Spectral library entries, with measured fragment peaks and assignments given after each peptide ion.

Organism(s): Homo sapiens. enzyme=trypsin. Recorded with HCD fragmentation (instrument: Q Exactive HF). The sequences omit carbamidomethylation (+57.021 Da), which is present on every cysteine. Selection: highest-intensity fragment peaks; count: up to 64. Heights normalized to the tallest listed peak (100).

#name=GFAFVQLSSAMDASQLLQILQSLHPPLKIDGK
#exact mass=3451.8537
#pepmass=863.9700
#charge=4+
#MZ,Height,assignment
1558.928,7,y(14)
1445.855,12,y(13)
1402.277,7,y(26)++
1345.740,13,y(25)++
1332.766,10,y(12)
1315.739,6,y(12)-NH3
1302.232,7,y(24)++
1258.701,7,y(23)++
1254.565,8,
1223.682,20,y(22)++ isotope
1223.182,11,y(22)++
1204.706,15,y(11)
1157.661,24,y(21)++
1139.559,6,b(11)
1121.575,10,
1121.078,6,
1100.149,18,y(20)++
1064.633,25,y(19)++
1056.605,6,
1056.126,7,y(19)-NH3++
1021.110,12,y(18)++
1012.607,9,y(18)-NH3++
1008.515,8,b(10)
1005.614,10,
1004.597,21,y(9)
990.507,13,b(10)-H2O
971.866,6,
957.086,35,y(17)++
934.493,8,
933.977,8,
933.547,9,
900.543,57,y(16)++
891.366,7,
867.531,100,y(8)
850.442,8,b(8)
844.000,35,y(15)++
835.490,23,y(15)-NH3++
834.988,7,y(15)-H2O++
779.970,26,y(14)++
770.483,7,y(7)
763.412,21,b(7)
733.307,7,
723.430,28,y(13)++
666.887,9,y(12)++
664.417,8,
658.376,6,y(12)-NH3++
650.332,11,b(6)
560.339,6,y(5)
523.281,6,
522.271,20,b(5)
494.278,12,a(5)
477.247,7,
432.246,7,y(4)
423.201,21,b(4)
395.209,11,a(4)
375.203,13,int(FVQ)
355.236,12,int(QLL)
341.221,9,int(VQL)
330.182,6,
329.186,7,
319.159,7,y(3)
318.113,6,int(AMD)
276.135,39,b(3)
242.150,20,int(QL)
Estimated probability: 0.99

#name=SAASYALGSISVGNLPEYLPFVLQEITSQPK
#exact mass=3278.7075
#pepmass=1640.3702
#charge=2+
#MZ,Height,assignment
2616.427,6,y(24)
2473.366,4,
2361.235,11,
2359.265,27,y(21)
2273.247,10,
2272.355,8,
2217.096,6,
2216.151,7,
2175.116,14,
2173.164,36,y(19)
2117.108,10,
2116.145,8,y(18)
2002.100,12,y(17)
1987.991,5,
1890.976,21,
1889.019,100,y(16)
1872.008,4,y(16)-NH3
1663.896,4,
1662.923,7,y(14)
1645.853,5,
1516.828,5,y(28)-H2O++
1500.833,11,
1499.854,15,y(13)
1391.719,17,b(15)
1386.765,59,y(12)
1373.722,7,b(15)-H2O
1329.681,7,
1216.614,5,
1143.625,8,
1142.659,7,y(10)
1125.602,5,
1121.667,6,
1120.664,5,
1089.554,5,b(12)-H2O
1071.538,5,
1044.566,5,
1043.576,16,y(9)
1008.505,5,b(11)
990.492,6,b(11)-H2O
930.490,10,y(8)
921.467,5,b(10)
912.499,6,
903.459,13,b(10)-H2O
885.446,6,
846.438,5,
827.456,6,
808.383,6,b(9)
802.435,8,y(7)
790.372,15,b(9)-H2O
772.361,4,
728.395,7,
721.347,5,b(8)
714.381,5,int(PFVLQE)
703.348,8,b(8)-H2O
673.384,7,y(6)
664.333,8,b(7)
646.322,9,b(7)-H2O
630.291,4,
560.305,14,y(5)
551.246,7,b(6)
533.236,13,b(6)-H2O
462.201,5,b(5)-H2O
459.257,4,y(4)
244.166,7,y(2)
Estimated probability: 0.99